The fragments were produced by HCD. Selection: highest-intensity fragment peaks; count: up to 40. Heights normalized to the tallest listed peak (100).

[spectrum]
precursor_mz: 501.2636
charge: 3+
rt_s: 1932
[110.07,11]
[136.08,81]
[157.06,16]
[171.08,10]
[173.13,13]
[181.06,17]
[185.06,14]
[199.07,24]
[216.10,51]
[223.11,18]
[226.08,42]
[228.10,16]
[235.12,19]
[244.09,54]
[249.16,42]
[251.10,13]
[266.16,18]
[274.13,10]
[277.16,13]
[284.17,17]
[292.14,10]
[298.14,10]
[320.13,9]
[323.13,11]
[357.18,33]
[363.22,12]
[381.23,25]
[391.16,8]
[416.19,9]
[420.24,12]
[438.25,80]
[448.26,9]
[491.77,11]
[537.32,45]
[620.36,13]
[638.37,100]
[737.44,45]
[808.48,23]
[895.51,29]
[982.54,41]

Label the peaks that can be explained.
y2 +HK 284.17
y3 +P 381.23
y4 +G 438.25
y5 +V 537.32
y6 +T 638.37
y7 +V 737.44
y8 +A 808.48
y9 +S 895.51
y9 2+ 448.26
y10 +S 982.54
y10 2+ 491.77
b2 +NE 244.09
b3 +L 357.18
y2-H2O 266.16
y3-H2O 363.22
y4-H2O 420.24
y6-H2O 620.36
b2-H2O 226.08
a2 216.10
internal-YS-CO 223.11
internal-PH 235.12
internal-LY-CO 249.16
internal-YS 251.10
internal-LY 277.16
internal-GPH 292.14
Imm-H 110.07
Imm-Y 136.08

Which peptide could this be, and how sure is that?
NELYSSAVTVGPHK (99%)

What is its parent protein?
Docking protein 2 (DOK2, O60496), residues 136 to 149.